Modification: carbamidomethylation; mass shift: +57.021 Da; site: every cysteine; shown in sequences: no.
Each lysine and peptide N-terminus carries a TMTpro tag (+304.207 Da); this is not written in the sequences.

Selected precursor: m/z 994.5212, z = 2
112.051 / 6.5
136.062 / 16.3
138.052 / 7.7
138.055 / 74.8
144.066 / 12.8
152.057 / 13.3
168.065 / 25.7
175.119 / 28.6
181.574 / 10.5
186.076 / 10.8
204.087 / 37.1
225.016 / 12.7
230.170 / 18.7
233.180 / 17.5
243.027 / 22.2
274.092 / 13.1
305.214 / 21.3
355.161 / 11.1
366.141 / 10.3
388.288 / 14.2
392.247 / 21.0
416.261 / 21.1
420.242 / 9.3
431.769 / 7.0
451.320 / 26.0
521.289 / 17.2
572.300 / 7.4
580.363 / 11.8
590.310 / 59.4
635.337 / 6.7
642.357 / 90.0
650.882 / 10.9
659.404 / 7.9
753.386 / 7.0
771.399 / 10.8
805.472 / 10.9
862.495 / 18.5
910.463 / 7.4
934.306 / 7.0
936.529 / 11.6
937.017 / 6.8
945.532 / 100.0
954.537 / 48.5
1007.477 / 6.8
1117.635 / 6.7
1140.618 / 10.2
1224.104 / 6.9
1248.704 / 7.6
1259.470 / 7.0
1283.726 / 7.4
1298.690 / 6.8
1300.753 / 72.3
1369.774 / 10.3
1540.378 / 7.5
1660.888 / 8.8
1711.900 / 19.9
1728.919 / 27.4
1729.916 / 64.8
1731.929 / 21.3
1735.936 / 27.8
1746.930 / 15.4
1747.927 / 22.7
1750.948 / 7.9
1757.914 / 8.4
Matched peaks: y1 at 175.119, cleaved tag at 305.214, int(PEQ) at 355.161, b1 at 392.247, y3 at 416.261, b2 at 521.289, b3-H3PO4 at 590.310, y5 at 642.357, y8++ at 650.882, int(PKE) at 659.404, y6-H2O at 753.386, y6 at 771.399, p-H3PO4++ at 945.532, b6-H3PO4 at 1248.704, y8-NH3 at 1283.726, y8 at 1300.753, y9-H3PO4 at 1369.774
Possible identities:
* SES[Phospho]PKEPEQLR (prob. 99%)
Modified residues: phosphorylation on S3 | Chemical formula: C70[13C]14H141N18[15N]4O30P | Cleavages seen: 7 of 10 | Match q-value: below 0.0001

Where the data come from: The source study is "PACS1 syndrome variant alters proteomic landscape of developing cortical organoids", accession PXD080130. Species of origin: Homo sapiens. Conditions of this sample: material: cortical organoids. Enzyme: trypsin. Setup: Orbitrap Fusion Lumos, HCD.